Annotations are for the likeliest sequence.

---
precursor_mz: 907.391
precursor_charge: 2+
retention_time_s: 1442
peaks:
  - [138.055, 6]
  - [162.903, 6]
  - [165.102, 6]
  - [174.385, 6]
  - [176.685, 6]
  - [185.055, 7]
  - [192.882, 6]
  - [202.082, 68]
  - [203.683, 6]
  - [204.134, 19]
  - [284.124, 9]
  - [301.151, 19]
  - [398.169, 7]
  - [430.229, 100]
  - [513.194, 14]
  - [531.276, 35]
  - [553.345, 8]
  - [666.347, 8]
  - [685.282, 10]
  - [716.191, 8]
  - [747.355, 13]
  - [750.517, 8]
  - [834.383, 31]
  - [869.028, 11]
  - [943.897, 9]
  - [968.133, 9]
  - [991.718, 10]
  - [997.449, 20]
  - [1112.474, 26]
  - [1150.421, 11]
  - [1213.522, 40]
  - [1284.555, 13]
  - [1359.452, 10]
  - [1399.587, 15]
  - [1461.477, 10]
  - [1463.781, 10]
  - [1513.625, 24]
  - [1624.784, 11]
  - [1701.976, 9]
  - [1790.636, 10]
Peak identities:
b2-NH3: 185.055
b2: 202.082
y2: 204.134
b3-NH3: 284.124
b3: 301.151
b4-NH3: 398.169
y4: 430.229
b5-NH3: 513.194
y5: 531.276
b7-NH3: 685.282
y7: 747.355
y8: 834.383
y9: 997.449
y10: 1112.474
y11: 1213.522
y12: 1284.555
y13: 1399.587
y14: 1513.625
Likeliest peptide: SNVNDATDYSSETPEGK, 99%
Modified residues: none; Molecular formula: C73H112N20O34; Backbone bonds with an ion: 12 of 16; Protein's organism: Staphylococcus aureus; Precursor neutral mass: 1812.767 Da; Stretches of unproven order: S1-N2, S11-E12, P14-E15, G16-K17

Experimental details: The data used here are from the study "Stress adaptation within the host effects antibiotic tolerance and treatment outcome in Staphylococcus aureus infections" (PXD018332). Origin (species): Staphylococcus aureus. Sample details: extract: insoluble protein fraction, trypsin digest. Enzyme: trypsin. Acquired on Q Exactive.